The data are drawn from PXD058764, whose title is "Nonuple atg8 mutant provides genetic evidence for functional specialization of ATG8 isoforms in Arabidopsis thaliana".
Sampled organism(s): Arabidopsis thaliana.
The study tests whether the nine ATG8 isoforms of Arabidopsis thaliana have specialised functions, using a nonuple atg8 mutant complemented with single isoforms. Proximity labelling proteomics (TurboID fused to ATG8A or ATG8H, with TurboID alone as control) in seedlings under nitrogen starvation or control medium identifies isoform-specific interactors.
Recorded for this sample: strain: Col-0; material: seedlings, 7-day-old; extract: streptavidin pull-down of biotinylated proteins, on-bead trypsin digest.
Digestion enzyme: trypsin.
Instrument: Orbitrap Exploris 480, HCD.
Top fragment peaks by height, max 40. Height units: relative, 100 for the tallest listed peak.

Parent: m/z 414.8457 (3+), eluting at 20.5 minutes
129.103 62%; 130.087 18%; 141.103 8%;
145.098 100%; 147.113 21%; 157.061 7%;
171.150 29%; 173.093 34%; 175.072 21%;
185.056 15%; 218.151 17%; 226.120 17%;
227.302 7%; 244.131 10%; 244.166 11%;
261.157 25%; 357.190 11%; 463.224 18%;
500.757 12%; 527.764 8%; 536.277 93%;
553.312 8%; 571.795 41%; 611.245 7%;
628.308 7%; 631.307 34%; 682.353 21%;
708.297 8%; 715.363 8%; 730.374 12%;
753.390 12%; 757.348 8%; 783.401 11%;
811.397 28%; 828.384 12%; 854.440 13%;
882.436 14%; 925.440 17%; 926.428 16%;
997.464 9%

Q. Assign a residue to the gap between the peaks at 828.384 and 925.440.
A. Gap 97.056: proline (P), residue mass 97.053.

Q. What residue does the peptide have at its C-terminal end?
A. Lysine, written K.

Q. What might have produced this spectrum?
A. DSDPAESHADAK
Conf.: 99%
Close rivals: none in contention

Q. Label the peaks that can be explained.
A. 129.103 (y1-18), 130.087 (y1-17), 147.113 (y1), 175.072 (a2), 185.056 (b2-18), 218.151 (y2), 463.224 (y9(2+)), 628.308 (y6), 757.348 (y7), 828.384 (y8), 925.440 (y9)

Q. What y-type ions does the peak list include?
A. y1, y2, y6, y7, y8 and y9.